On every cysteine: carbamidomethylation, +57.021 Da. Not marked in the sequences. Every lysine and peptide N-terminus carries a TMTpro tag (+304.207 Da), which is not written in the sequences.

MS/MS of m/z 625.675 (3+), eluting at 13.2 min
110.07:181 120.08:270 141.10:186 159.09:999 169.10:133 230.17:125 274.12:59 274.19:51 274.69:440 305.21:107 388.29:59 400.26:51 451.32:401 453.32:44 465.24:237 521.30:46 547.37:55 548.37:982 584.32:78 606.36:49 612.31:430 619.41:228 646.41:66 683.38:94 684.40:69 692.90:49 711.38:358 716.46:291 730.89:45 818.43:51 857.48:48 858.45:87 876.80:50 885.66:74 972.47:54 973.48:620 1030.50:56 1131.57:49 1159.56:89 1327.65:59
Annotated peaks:
  451.32 y1 +K
  548.37 y2 +P
  274.69 y2++
  619.41 y3 +A
  716.46 y4 +P
  465.24 b1 +C
  612.31 b2 +F
  711.38 b3 +V
  858.45 b4 +F
  973.48 b5 +D
  1159.56 b6 +W
  1327.65 b8 +PA
  584.32 a2
  683.38 a3
  1131.57 a6
  141.10 int(PA-CO)
  169.10 int(PA)
  120.08 imm. F
  159.09 imm. W
  305.21 whole tag
What it could be:
1. CFVFDWPAPK (99%)
Modifications: only the fixed ones
Theoretical neutral mass: 1874.0046 Da
Share of listed intensity explained: 83%
Backbone bonds with an ion: 9 of 9
Protein match: Guanylate-binding protein 2 (GBP2, P32456)
Taxon: Homo sapiens
Observed mass: 1874.003 Da

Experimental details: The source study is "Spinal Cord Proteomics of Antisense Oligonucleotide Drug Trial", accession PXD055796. Sample from Homo sapiens. Sample conditions: run type: fraction series; material: spinal cord tissue; extract: high-pH reversed-phase peptide fraction; fraction: 28. The protease here was trypsin. Peptides were fragmented with HCD and the spectra were recorded on Orbitrap Astral.